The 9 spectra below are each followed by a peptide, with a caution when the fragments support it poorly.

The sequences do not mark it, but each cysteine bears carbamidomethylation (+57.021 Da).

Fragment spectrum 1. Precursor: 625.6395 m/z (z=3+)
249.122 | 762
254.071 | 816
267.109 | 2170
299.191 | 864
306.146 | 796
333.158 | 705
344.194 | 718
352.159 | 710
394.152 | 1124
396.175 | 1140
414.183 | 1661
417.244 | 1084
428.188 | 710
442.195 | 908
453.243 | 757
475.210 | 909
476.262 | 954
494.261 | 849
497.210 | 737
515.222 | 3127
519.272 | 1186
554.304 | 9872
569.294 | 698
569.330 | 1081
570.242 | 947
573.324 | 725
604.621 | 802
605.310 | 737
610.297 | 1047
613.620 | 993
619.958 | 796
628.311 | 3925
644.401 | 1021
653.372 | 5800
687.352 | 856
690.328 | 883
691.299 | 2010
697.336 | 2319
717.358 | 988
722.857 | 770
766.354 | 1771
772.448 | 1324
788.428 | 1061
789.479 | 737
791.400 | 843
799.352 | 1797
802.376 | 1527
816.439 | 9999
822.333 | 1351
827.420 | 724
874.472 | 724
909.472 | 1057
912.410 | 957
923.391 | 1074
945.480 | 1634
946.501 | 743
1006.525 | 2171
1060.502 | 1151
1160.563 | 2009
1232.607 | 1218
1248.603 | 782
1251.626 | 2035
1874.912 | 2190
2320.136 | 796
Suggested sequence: HEFTLSSQEYVHELR
Estimated confidence: very high, 99%
From protein: Protein diaphanous homolog 2 (Diaph2, O70566)
Labelled peaks:
249.12: internal FT
267.11: b2
414.18: b3
417.24: y3
497.21: b4-H2O
515.22: b4
554.30: y4
610.30: b5-H2O
619.96: precursor-NH3³⁺
628.31: b5
653.37: y5
697.34: b6-H2O
722.86: y12-NH3²⁺
802.38: b7
816.44: y6
912.41: b8-H2O
945.48: y7
1160.56: y9
1874.91: precursor

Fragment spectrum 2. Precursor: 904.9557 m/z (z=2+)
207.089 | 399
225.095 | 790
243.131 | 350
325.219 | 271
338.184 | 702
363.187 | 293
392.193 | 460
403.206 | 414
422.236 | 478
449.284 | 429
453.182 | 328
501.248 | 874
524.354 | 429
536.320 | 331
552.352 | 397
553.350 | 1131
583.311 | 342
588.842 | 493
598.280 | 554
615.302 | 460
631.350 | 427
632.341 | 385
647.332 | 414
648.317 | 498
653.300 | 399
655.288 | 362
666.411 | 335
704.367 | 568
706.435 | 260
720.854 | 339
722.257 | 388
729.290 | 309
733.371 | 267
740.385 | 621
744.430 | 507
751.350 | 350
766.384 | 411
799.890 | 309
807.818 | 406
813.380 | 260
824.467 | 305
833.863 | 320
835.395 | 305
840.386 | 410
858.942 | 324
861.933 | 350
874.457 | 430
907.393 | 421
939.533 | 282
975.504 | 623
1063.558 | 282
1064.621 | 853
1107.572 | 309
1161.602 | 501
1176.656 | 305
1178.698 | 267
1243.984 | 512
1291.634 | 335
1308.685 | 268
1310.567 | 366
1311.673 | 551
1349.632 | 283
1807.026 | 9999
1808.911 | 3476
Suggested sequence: SHLYFWTLEGNSLNK
Estimated confidence: very high, 99%
From protein: Echinoderm microtubule-associated protein-like 1 (Eml1, Q05BC3)
Labelled peaks:
207.09: b2-H2O
225.10: b2
338.18: b3
501.25: b4
615.30: y6-NH3
632.34: y6
648.32: b5
874.46: y8
975.50: y9
1161.60: y10
1291.63: y11-NH3
1808.91: precursor

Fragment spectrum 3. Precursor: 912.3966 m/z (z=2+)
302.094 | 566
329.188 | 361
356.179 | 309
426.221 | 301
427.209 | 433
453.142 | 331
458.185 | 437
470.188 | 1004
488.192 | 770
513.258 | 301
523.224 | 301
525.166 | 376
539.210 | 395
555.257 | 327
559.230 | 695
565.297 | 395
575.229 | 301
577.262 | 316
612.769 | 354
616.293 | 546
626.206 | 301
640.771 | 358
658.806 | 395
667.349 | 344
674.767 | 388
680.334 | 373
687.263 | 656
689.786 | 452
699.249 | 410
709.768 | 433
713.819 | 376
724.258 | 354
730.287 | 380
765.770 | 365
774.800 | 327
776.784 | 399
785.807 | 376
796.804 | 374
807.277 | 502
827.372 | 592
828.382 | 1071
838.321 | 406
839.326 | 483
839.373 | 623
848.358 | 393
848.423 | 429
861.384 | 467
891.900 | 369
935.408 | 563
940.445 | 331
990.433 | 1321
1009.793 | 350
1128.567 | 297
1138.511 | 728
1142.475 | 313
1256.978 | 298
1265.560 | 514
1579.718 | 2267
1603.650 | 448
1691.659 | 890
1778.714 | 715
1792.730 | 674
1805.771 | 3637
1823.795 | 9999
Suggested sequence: EDKDAQFYCELSYR
Estimated confidence: high, 90%
From protein: Cell surface glycoprotein MUC18 (Mcam, Q8R2Y2)
Labelled peaks:
470.19: b4-H2O
488.19: b4
559.23: b5
827.37: y6
990.43: y7
1265.56: y9
1579.72: y12
1823.80: precursor

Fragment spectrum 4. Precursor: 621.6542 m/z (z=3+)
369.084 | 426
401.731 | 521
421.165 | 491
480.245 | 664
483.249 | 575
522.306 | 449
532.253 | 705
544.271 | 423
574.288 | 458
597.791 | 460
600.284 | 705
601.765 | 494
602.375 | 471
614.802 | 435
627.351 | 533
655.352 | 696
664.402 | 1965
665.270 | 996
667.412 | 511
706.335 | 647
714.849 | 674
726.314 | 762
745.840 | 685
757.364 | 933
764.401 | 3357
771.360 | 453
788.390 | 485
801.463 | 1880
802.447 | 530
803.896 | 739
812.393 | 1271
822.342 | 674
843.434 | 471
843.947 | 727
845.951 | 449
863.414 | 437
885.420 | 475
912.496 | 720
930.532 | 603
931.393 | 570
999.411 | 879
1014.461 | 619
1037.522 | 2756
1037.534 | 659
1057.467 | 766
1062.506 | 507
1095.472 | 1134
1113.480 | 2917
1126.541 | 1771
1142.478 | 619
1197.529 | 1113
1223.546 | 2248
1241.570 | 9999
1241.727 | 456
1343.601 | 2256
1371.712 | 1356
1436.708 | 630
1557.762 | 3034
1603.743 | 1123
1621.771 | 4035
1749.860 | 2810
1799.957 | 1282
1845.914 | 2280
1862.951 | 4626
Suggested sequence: LKGEMM[+15.9949]DLQHGSLFLK
Estimated confidence: low, 50%
Lower-ranked matches: LKGEM[+15.9949]MDLQHGSLFLK (low, 40%)
The site of the modification is ambiguous.
From protein: L-lactate dehydrogenase A chain (Ldha, P06151)
Labelled peaks (first sequence):
600.28: b10²⁺
664.40: y6
706.34: b6
801.46: y7
912.50: y8-NH3
1062.51: b9
1343.60: b12
1371.71: y12-CH4SO
1603.74: b14
1621.77: y14
1749.86: y15
1862.95: precursor

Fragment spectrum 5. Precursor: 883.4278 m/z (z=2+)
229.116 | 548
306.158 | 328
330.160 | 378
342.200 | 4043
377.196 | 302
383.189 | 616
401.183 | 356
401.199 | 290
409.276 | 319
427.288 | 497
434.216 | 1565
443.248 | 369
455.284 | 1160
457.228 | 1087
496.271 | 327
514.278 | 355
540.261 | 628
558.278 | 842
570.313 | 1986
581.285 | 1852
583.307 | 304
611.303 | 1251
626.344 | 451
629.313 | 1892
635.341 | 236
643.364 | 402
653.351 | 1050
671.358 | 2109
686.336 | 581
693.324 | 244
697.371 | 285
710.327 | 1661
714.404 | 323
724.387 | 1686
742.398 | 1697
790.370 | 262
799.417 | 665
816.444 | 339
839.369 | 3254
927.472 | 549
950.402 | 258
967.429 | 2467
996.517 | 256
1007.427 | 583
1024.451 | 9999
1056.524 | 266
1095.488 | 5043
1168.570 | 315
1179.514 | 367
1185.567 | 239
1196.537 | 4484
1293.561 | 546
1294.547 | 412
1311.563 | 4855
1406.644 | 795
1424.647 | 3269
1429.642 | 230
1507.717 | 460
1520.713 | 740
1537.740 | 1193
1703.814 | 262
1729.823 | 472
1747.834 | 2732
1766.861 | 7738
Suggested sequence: LDILDTAGQEEFGAMR
Estimated confidence: very high, 99%
Labelled peaks:
229.12: b2
306.16: y2
342.20: b3
377.20: y3
427.29: a4
434.22: y4
443.25: internal ILDT
455.28: b4
457.23: internal DILD
570.31: b5
581.29: y5
643.36: a6
653.35: b6-H2O
671.36: b6
710.33: y6
714.40: a7
724.39: b7-H2O
742.40: b7
799.42: b8
839.37: y7
927.47: b9
950.40: y8-NH3
967.43: y8
1007.43: y9-NH3
1024.45: y9
1056.52: b10
1095.49: y10
1179.51: y11-NH3
1185.57: b11
1196.54: y11
1293.56: y12-H2O
1294.55: y12-NH3
1311.56: y12
1406.64: y13-H2O
1424.65: y13
1520.71: y14-NH3
1537.74: y14

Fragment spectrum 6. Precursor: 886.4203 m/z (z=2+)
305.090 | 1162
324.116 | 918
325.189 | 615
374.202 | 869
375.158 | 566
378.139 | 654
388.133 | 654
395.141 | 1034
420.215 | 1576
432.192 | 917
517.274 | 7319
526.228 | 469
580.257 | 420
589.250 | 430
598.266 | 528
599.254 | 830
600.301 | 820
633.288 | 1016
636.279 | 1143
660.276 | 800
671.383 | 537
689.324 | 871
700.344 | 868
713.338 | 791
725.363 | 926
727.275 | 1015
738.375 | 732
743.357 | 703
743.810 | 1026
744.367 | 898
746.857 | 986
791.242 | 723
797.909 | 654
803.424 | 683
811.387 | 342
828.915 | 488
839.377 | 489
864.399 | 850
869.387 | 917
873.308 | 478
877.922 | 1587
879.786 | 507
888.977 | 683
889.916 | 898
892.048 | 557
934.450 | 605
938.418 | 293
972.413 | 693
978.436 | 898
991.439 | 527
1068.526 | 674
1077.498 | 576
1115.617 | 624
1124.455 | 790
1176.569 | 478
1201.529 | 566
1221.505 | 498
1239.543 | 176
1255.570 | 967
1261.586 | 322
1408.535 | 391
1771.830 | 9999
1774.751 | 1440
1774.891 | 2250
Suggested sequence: DSKHEELMLGDPCLK
Estimated confidence: high, 90%
From protein: Bifunctional glutamate/proline--tRNA ligase (Eprs1, Q8CGC7)
Labelled peaks:
517.27: y4
689.32: y6
811.39: a7
828.92: y14²⁺
839.38: b7
877.92: precursor-NH3²⁺
1255.57: b11
1771.83: precursor

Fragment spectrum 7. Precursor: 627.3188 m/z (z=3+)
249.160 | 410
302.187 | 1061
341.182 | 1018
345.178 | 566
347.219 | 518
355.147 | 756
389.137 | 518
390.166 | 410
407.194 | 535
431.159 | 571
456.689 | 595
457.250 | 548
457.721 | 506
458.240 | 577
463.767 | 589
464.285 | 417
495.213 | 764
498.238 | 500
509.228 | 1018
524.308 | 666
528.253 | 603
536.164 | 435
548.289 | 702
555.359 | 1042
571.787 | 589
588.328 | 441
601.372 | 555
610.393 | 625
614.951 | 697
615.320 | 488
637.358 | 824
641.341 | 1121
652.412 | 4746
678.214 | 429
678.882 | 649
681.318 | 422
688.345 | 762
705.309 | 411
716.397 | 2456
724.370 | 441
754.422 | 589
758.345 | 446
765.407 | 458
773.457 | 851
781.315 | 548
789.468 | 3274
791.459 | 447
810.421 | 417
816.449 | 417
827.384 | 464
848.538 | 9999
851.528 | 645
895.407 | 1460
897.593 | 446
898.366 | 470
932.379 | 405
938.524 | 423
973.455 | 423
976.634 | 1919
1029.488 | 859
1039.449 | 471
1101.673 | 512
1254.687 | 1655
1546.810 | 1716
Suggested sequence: GEFDGTVTFHHPVLPAR
Estimated confidence: high, 90%
From protein: Regulator of MON1-CCZ1 complex (Rmc1, Q8VC42)
Labelled peaks:
431.16: b4-H2O
463.77: y8²⁺
555.36: y5
637.36: y11²⁺
652.41: y6
678.88: y12-H2O²⁺
716.40: y13²⁺
789.47: y7
1546.81: y14

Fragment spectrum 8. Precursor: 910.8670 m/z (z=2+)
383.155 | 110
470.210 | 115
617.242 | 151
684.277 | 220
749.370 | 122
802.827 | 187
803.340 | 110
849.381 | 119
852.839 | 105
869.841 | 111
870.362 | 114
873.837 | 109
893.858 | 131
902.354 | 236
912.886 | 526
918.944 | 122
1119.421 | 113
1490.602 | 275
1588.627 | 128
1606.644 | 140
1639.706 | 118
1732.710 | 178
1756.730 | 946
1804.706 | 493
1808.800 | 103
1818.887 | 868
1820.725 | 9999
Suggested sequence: SENKNEGQDAMM[+15.9949]YCK
Estimated confidence: high, 85%
Lower-ranked matches: SENKNEGQDAM[+15.9949]MYCK (very low, 5%)
The site of the modification is ambiguous.
From protein: Neuroplastin (Nptn, P97300)
Labelled peaks (first sequence):
470.21: y3
617.24: y4
802.83: y13²⁺
870.36: b8-NH3
902.35: precursor-NH3²⁺
1119.42: y9
1490.60: y12
1820.73: precursor

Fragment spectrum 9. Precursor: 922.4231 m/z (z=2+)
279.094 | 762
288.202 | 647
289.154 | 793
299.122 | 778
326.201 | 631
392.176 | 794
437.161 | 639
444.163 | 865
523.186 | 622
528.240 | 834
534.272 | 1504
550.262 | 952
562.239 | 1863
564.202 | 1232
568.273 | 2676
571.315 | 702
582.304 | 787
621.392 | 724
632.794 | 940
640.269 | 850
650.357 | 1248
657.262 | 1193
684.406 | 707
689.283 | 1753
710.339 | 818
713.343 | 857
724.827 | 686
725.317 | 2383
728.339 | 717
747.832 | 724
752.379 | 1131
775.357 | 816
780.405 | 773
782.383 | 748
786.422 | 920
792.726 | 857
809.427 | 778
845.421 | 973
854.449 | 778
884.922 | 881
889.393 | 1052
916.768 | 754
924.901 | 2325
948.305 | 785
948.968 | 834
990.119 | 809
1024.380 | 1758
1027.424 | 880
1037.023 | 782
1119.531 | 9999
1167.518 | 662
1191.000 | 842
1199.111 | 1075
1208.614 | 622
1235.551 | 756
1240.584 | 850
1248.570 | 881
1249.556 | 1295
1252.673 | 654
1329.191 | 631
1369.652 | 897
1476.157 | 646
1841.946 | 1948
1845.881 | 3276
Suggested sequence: GLYDFEPENEGELGFK
Estimated confidence: low, 60%
Lower-ranked matches: something unlisted (low, 40%)
Labelled peaks:
650.36: y6
725.32: b6
884.92: y15-H2O²⁺
1119.53: y10
1248.57: y11

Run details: The material is from Mus musculus. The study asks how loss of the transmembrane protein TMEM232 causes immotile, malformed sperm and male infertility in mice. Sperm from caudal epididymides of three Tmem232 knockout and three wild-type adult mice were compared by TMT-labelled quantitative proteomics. Peptides were generated by digestion with trypsin. The spectra were recorded on timsTOF Pro. The software merged each recognised isotope cluster into one peak at charge 1.